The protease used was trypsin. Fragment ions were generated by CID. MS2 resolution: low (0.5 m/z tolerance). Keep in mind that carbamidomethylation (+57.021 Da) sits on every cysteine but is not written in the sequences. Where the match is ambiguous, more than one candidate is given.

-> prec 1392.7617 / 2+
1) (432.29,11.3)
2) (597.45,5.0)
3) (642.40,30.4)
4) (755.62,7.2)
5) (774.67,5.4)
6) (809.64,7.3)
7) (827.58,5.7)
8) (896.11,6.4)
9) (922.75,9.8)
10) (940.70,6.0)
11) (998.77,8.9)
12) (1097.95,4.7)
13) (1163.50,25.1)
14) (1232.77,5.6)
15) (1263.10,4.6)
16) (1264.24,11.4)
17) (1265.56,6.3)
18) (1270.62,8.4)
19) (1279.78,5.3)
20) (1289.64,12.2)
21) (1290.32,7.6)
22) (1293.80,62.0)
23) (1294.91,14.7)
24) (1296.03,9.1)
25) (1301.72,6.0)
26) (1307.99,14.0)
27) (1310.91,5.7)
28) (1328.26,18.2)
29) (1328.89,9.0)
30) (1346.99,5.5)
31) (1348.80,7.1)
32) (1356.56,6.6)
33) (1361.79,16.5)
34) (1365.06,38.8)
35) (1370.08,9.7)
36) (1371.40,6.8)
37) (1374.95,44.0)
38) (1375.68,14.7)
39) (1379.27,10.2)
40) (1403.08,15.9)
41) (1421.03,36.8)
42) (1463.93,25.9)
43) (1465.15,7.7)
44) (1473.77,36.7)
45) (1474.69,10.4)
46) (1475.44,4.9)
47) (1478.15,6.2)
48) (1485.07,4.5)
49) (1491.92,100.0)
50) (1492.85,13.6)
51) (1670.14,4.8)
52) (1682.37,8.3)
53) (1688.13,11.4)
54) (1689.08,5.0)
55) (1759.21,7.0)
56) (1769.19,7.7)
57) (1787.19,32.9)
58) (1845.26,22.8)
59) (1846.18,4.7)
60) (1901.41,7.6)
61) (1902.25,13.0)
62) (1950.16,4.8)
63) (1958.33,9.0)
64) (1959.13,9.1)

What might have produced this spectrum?
1. EEAERLVIYGFLAPVVNELPIEGVK [very strong]

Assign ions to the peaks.
mz,ion
432.29,y4+
642.40,y6+
755.62,y7+
998.77,y9+
1097.95,y10+
1293.80,y12+
1365.06,y13+
1478.15,y14+
1682.37,y16+
1845.26,y17+
1958.33,y18+
1328.26,y24++
827.58,b7+
940.70,b8+
1307.99,b11+
1421.03,b12+
1491.92,b13+
1688.13,b15+
1787.19,b16+
1901.41,b17+
1270.62,b23++
1346.99,y13-H2O+
597.45,b5-H2O+
809.64,b7-H2O+
922.75,b8-H2O+
1289.64,b11-H2O+
1403.08,b12-H2O+
1670.14,b15-H2O+
1769.19,b16-H2O+
1279.78,a11+
1463.93,a13+
1759.21,a16+
1294.91,y12+ isotope
1492.85,b13+ isotope
1689.08,b15+ isotope
1846.18,y17+ isotope
1959.13,y18+ isotope